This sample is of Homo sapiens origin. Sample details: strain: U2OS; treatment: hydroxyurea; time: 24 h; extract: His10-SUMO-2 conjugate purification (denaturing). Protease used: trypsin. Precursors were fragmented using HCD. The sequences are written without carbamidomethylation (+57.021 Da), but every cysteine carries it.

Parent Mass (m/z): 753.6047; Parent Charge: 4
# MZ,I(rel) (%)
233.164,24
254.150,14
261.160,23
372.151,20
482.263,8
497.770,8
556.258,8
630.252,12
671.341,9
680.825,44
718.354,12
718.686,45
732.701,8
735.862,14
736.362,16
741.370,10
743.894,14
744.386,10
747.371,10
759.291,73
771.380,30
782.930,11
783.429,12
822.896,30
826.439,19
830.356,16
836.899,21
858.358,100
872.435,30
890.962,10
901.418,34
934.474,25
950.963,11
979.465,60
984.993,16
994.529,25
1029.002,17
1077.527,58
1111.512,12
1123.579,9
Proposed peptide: RNEDDEVPVGVEMAENTDNPLRCPVR
Confidence: high
Other contenders: none close
Precursor mass error: +0.8 ppm | Explained intensity: 63% | Backbone bonds with an ion: 11 of 25 | Protein match: Zinc finger MYM-type protein 4 (ZMYM4, Q5VZL5) | Position in protein: 1446-1471 | Protein's organism: Homo sapiens
Fragment assignments:
254.150,internal PVG
482.263,internal PVGVE
497.770,y8-17(2+)
556.258,b10(2+)
630.252,b5
671.341,y11(2+)
718.686,y19(3+)
735.862,y12(2+)
736.362,y12(2+)+i
759.291,b6
771.380,y13(2+)
783.429,y6-17
836.899,y14(2+)
858.358,b7
901.418,y15(2+)
950.963,y16(2+)
979.465,y17(2+)
994.529,y8-17
1029.002,y18(2+)
1077.527,y19(2+)
1111.512,b10